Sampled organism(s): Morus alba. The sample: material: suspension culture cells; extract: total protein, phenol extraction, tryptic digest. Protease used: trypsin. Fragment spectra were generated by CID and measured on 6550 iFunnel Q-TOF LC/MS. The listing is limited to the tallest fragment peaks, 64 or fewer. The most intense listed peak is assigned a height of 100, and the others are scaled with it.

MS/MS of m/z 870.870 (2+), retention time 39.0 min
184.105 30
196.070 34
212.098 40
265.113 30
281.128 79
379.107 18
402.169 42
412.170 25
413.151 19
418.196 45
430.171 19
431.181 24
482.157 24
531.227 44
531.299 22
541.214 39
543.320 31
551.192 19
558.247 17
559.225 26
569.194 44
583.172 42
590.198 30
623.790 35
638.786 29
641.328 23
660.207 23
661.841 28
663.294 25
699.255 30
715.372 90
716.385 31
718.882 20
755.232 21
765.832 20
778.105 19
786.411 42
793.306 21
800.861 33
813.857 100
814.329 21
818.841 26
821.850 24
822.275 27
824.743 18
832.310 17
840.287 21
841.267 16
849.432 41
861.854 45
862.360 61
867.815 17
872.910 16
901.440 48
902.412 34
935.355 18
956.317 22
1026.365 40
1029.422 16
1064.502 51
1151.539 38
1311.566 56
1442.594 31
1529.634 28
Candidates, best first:
#1 NPSMC[+57.0215]SYDAPSINER (99%)
Modified residues: carbamidomethylation on C5 | Chemical formula: C70H109N21O27S2 | Calculated monoisotopic mass: 1739.7243 Da | Intensity explained: 47% | Bond coverage: 10 of 14 | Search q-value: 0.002 | Neutral mass: 1739.725 Da | Cleavage: one end was not made by the enzyme | Order taken from the database: P10-I12, N13-R15
Assignments:
| m/z | ion |
|---|---|
| 418.196 | y3 |
| 715.372 | y6 |
| 786.411 | y7 |
| 901.440 | y8 |
| 1064.502 | y9 |
| 1151.539 | y10 |
| 1311.566 | y11 |
| 1442.594 | y12 |
| 1529.634 | y13 |
| 813.857 | y14++ |
| 430.171 | b4 |
| 590.198 | b5 |
| 840.287 | b7 |
| 1026.365 | b9 |
| 281.128 | b3-H2O |
| 412.170 | b4-H2O |
| 413.151 | b4-NH3 |
| 660.207 | b6-NH3 |
| 822.275 | b7-H2O |
| 184.105 | a2 |
| 861.854 | p-H2O++ |
| 862.360 | p-NH3++ |
| 379.107 | int. SMC[+57.0215] |